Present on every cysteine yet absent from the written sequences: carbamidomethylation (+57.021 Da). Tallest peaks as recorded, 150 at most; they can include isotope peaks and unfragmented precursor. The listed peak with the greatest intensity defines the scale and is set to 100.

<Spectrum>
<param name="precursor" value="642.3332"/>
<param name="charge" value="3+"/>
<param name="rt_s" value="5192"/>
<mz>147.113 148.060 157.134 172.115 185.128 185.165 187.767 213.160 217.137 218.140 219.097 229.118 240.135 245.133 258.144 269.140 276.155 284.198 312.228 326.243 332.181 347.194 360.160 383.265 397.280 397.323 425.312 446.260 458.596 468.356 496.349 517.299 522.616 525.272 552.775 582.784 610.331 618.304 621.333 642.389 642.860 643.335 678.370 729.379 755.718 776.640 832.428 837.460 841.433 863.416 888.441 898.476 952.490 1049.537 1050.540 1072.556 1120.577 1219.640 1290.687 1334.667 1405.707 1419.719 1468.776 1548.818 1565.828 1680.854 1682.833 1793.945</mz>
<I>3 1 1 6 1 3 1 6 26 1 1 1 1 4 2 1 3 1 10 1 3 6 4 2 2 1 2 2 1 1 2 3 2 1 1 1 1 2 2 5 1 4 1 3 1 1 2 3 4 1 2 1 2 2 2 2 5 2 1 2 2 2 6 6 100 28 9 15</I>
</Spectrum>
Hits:
#1 MLDPNLLRNEPDAVAEK (high)
Modifications: none; Molecular formula: C82H137N23O28S; Mass error: +2.8 ppm; Intensity explained: 66%; Precursor neutral mass: 1923.978 Da; Stretches of unproven order: N5-L6, L7-E10, P11-D12
Matched peaks: 147.113 y1, 217.137 a2, 218.140 a2 M+1, 229.118 internal LD, 245.133 b2, 258.144 y2-H2O, 276.155 y2, 347.194 y3, 360.160 b3, 446.260 y4, 517.299 y5, 522.616 y14³⁺, 621.333 y11²⁺, 729.379 y7, 832.428 y15-NH3²⁺, 1468.776 y13, 1548.818 y14-NH3, 1565.828 y14, 1680.854 y15, 1793.945 y16

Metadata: Taxonomy: Salmonella enterica subsp. enterica serovar Typhimurium str. 14028S. Sample details: strain: 14028s (NCTC 12023); genotype: wild type; material: whole cell lysate; treatment: growth temperature 20 °C; medium: LB medium. The protease used was trypsin. Data were collected on Q Exactive.